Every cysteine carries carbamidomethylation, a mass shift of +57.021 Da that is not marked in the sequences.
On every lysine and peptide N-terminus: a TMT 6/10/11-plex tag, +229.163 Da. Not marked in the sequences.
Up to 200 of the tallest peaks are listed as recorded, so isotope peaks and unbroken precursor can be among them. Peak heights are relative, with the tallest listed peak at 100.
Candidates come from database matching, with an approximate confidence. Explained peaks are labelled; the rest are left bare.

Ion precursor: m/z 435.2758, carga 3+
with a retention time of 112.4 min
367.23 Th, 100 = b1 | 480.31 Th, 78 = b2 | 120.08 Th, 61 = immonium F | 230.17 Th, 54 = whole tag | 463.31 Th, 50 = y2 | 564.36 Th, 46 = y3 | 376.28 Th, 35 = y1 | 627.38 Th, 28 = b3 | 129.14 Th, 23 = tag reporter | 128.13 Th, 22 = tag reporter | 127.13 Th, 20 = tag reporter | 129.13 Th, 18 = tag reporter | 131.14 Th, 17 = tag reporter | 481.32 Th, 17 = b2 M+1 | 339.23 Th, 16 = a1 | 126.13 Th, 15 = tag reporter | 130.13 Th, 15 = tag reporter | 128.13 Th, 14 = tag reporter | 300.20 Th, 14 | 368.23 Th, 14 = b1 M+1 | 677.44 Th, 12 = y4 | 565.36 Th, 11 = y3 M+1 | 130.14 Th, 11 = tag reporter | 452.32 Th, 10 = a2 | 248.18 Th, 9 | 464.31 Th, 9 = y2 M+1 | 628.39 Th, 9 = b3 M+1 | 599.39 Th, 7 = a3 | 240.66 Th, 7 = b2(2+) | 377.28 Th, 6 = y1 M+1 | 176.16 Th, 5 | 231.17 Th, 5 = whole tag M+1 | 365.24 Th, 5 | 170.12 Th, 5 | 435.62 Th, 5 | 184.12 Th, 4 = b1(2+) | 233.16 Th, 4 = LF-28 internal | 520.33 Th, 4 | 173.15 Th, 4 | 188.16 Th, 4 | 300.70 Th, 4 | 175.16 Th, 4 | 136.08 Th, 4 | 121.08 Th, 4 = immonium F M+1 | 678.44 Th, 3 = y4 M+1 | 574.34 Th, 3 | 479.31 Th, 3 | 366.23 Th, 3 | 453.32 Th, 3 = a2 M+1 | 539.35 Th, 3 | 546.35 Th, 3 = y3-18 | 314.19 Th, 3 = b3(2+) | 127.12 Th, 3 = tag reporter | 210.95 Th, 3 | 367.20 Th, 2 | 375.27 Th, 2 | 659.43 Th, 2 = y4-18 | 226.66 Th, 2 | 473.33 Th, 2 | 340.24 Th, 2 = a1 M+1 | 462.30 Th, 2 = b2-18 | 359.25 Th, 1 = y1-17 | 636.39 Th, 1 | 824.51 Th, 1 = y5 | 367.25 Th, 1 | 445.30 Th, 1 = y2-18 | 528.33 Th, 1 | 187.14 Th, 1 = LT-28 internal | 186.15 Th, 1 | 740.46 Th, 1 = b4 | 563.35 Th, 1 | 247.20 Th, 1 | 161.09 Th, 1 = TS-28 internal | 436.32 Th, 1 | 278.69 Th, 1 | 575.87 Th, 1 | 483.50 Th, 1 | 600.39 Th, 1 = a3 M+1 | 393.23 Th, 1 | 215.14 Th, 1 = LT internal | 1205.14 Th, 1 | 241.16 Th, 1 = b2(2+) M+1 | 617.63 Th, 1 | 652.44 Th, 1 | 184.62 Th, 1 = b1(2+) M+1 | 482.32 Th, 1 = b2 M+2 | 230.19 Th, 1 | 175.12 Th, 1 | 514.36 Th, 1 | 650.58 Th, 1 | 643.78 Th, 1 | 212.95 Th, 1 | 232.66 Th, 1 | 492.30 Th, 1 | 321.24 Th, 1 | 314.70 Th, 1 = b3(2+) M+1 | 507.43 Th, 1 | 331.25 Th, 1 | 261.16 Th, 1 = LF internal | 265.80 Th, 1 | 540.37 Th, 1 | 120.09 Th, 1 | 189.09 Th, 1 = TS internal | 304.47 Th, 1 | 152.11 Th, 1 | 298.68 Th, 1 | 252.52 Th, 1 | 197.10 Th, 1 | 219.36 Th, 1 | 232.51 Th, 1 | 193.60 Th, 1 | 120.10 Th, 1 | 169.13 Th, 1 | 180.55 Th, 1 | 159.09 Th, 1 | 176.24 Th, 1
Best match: HLFLTSK (probable, 85%)
Calculated mass: 1302.8066 Da
Mass error: -0.8 ppm
Cleavages seen: 6 of 6
Neutral mass: 1302.806 Da

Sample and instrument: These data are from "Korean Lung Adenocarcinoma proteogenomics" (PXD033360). The biological source of the sample is Homo sapiens. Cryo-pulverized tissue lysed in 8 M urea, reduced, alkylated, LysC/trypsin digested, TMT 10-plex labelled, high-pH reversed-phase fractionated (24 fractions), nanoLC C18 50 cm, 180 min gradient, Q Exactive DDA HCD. Recorded for this sample: material: lung tissue; clinical group: never-smoker lung adenocarcinoma without EGFR or ALK alteration; extract: tryptic peptides, high-pH reversed-phase fraction, global proteome; fraction: 5. The sample was digested using trypsin. Acquisition: HCD on Q Exactive.